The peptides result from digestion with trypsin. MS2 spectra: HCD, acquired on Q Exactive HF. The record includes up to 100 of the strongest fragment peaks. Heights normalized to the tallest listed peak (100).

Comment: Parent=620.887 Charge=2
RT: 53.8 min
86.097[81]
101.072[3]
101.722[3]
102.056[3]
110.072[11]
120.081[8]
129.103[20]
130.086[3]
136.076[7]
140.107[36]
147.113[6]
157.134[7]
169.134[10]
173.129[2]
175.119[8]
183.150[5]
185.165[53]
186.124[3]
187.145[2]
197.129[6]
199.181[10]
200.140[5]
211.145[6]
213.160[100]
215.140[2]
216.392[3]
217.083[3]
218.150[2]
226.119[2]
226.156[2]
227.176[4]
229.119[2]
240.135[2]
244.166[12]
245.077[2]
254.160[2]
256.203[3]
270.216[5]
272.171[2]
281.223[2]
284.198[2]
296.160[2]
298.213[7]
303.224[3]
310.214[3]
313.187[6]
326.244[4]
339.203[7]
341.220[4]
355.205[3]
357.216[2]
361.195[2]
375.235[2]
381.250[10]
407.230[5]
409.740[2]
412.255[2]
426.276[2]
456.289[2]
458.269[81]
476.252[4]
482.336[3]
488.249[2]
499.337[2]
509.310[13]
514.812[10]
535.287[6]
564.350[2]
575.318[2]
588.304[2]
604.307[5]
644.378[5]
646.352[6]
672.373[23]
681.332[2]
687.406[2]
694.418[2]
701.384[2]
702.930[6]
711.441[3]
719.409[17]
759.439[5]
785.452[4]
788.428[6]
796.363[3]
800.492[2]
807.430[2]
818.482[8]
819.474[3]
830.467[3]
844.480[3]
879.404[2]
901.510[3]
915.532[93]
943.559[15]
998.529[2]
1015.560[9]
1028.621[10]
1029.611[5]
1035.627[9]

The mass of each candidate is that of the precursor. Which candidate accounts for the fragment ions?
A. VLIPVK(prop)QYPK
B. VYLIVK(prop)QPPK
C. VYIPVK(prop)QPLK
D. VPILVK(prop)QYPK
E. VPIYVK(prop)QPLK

Candidate A.

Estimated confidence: strong
Annotation:
b2 213.16
y7 915.53
L/I immonium 86.10
y7(2+) 458.27
a2 185.17
int. PVK(prop)QY 672.37
y1-H2O 129.10
y5 719.41
int. PVK(prop)Q 509.31
y2 244.17
y8 1028.62
int. PV-CO 169.13
int. PVK(prop) 381.25
y8(2+) 514.81
int. LI-CO 199.18
y6 818.48
Y immonium 136.08
y1 147.11
y4 535.29
int. IP 211.15
int. K(prop)Q 313.19
int. PV 197.13
int. IP-CO 183.15
y3 407.23
int. LI 227.18
int. K(prop)QY 476.25
b3 326.24
int. VK(prop)-CO 256.20
Q immonium 101.07
int. IPV 310.21
y1-NH3 130.09
int. VK(prop) 284.20
y2-H2O 226.16
int. VK(prop)Q 412.26
y6(2+) 409.74
int. VK(prop)QY 575.32